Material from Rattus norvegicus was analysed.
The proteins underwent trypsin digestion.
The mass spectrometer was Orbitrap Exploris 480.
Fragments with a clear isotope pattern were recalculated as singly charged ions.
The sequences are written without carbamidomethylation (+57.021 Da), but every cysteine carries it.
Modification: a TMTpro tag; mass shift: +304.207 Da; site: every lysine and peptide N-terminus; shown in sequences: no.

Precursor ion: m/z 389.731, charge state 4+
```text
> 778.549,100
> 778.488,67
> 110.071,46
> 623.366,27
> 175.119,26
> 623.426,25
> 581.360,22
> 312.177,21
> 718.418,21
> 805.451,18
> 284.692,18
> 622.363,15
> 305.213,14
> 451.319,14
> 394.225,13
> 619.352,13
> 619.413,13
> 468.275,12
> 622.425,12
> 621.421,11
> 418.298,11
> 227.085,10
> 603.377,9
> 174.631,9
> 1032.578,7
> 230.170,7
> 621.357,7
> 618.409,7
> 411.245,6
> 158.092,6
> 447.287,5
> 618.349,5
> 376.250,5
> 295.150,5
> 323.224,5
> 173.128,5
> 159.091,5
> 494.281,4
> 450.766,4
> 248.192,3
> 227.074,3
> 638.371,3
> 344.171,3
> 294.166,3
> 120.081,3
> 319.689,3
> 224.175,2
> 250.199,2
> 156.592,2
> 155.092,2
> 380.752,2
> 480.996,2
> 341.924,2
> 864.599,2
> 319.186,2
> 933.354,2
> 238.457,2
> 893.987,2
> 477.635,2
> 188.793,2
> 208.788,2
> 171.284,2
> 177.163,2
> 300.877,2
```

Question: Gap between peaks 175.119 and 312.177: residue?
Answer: Subtraction gives 137.058, which matches the residue mass of histidine (H) (137.059).

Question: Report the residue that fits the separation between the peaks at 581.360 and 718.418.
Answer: The observed gap, 137.058, agrees with the residue mass of histidine (H), 137.059.

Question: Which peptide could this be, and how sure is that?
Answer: YLHSLNIVHR (confidence 99%)

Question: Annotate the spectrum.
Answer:
imm(H)	110.07
y1	175.12
b2	581.36
y2	312.18
b3	718.42
b4	805.45
intact tag	305.21
b1	468.28
b6	1032.58
y3	411.25
y1-NH3	158.09
y2-NH3	295.15
b5-H2O 2+	450.77
y5	638.37
y2-H2O	294.17
y5 2+	319.69
y2 2+	156.59

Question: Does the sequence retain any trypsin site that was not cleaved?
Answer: None were missed.